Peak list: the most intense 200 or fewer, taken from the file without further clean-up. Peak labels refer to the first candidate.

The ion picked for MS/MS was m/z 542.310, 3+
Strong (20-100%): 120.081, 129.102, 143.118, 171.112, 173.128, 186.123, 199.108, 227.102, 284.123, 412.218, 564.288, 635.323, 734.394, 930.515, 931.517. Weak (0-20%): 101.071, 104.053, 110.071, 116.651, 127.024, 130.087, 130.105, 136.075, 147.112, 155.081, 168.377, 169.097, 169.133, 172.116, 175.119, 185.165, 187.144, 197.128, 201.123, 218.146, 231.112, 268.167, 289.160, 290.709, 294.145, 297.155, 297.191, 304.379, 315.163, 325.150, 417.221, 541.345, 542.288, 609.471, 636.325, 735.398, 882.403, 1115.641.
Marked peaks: 175.119 y1 +R, 289.160 y2 +N, 417.221 y3 +Q, 564.288 y4 +F, 635.323 y5 +A, 734.394 y6 +V, 930.515 y8 +PV, 1115.641 y10 +GK, 171.112 b2 +AV, 143.118 a2, 169.133 PV-CO internal, 186.123 GK internal, 197.128 PV internal, 199.108 PE-CO internal, 227.102 PE internal, 284.123 PEG internal, 297.155 EGK-H2O internal, 315.163 EGK internal, 412.218 PEGK internal, 101.071 Imm-Q, 120.081 Imm-F, 172.116 b2 M+1, 636.325 y5 M+1, 735.398 y6 M+1, 931.517 y8 M+1
Best match: AVLPEGKPVVAFQNR
Confidence: very high, 99%
Alternative assignments: none close
PTMs: none; Backbone bonds with an ion: 9 of 14; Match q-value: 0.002; Observed mass: 1623.908 Da

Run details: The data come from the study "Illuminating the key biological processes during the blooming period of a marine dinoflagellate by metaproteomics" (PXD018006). Species: Prorocentrum donghaiense. Experimental condition: material: cells (field phytoplankton); setting: coastal sea, dinoflagellate bloom area; extract: tryptic peptides, high-pH reversed-phase fraction. The protein sample was treated with trypsin for digestion. The instrument in this experiment was Q Exactive HF; ions were fragmented by HCD.